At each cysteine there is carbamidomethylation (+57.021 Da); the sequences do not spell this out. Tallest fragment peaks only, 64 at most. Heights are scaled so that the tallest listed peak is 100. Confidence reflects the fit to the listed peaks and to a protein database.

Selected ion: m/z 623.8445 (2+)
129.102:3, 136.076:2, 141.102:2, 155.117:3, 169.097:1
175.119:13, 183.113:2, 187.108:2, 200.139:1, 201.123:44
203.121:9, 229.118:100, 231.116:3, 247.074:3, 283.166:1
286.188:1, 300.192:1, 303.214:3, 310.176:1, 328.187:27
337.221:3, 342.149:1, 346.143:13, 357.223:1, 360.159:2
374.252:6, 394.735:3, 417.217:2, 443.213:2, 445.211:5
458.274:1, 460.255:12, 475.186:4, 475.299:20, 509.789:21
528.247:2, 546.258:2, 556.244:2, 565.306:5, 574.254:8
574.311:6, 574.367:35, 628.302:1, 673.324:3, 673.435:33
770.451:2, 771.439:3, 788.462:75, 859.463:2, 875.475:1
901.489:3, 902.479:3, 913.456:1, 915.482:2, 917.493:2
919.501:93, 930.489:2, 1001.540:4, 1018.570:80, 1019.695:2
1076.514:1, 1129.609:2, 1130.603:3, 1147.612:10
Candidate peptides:
1) VEVMDVVTAKR | 99%
Modifications: none | Monoisotopic mass: 1245.6751 Da | Error: -0.5 ppm | Bond coverage: 10 of 10 | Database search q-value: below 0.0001 | Protein: Hypothetical lipoprotein (Fjoh_1874, A5FIR7) | Residues: 111-121 | Order not fixed by the main ion series: none
Labelled peaks: y1 175.119, y2 303.214, y3 374.252, y4 475.299, y5 574.367, y6 673.435, y6(2+) 337.221, y7 788.462, y7(2+) 394.735, y8 919.501, y8(2+) 460.255, y9 1018.570, y9(2+) 509.789, y10 1147.612, y10(2+) 574.311, b2 229.118, b3 328.187, b5 574.254, b6 673.324, y2-NH3 286.188, y3-NH3 357.223, y4-NH3 458.274, y7-H2O 770.451, y7-NH3 771.439, y8-H2O 901.489, y8-NH3 902.479, y9-NH3 1001.540, y10-H2O 1129.609, y10-H2O(2+) 565.306, b3-H2O 310.176, b5-H2O 556.244, a2 201.123, a3 300.192, a5 546.258, internal AK 200.139, internal VM-CO 203.121, internal VM 231.116, internal MD 247.074, internal EVM-H2O 342.149, internal VMD 346.143, internal EVM 360.159, internal VMDV 445.211, internal EVMD 475.186, y10-H2O iso1 1130.603

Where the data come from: Sample source (organism): Flavobacterium johnsoniae UW101. Experimental condition: strain: UW101; extract: SDS-PAGE gel bands, trypsin digest. Proteins were proteolysed with trypsin. The peptides were measured on Orbitrap Fusion Lumos.